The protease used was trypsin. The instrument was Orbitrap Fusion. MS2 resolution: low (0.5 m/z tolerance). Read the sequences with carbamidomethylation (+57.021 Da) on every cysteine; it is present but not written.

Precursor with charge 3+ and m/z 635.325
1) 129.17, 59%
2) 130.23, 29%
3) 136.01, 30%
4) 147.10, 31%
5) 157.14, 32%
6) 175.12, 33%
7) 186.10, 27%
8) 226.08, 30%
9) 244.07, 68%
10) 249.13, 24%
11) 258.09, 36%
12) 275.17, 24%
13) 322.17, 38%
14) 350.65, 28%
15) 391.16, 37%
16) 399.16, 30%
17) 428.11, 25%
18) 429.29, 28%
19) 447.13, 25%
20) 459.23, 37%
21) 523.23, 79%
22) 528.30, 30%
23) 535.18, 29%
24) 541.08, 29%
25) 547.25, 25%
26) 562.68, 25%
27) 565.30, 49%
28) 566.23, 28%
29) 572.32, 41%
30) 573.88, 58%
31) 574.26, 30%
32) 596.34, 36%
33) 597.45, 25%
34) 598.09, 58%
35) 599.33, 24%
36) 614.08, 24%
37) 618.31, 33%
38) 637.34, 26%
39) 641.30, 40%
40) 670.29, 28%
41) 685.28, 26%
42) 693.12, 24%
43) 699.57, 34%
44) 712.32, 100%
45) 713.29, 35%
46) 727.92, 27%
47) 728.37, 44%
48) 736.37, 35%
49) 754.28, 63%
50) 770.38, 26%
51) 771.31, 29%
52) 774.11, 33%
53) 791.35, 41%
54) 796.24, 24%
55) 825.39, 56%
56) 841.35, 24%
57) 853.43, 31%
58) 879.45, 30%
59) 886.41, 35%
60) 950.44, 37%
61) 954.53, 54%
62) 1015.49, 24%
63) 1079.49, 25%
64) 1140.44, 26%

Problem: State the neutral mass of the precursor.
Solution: Multiplying (m/z − 1.00728) by 3 gives a neutral mass of 1902.953 Da.

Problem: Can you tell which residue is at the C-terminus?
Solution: It is lysine (K).

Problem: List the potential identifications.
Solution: {"LAHQDFLEADKLTM(+15.99)QK": "very high"}

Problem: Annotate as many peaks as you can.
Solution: {"712.32": "b6", "523.23": "y4", "573.88": "y14³⁺", "825.39": "b7", "954.53": "b8", "565.30": "b5", "322.17": "b3", "950.44": "y8", "713.29": "b6 isotope", "157.14": "a2", "147.10": "y1", "528.30": "y13³⁺", "879.45": "y7", "670.29": "y11²⁺", "727.92": "y12²⁺", "1140.44": "b10", "547.25": "b5-H2O", "1079.49": "y9", "275.17": "y2"}

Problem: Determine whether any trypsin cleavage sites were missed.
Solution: The number of missed sites is 1: after K11.

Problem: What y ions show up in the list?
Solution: y1, y2, y4, y7, y8, y9, y11, y12, y13 and y14.

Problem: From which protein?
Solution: GUN4-like (Tery_3036, Q10ZY7), residues 110 to 125.

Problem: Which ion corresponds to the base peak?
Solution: At m/z 712.32: b6, corresponding to the first 6 residues (LAHQDF), charge 1+.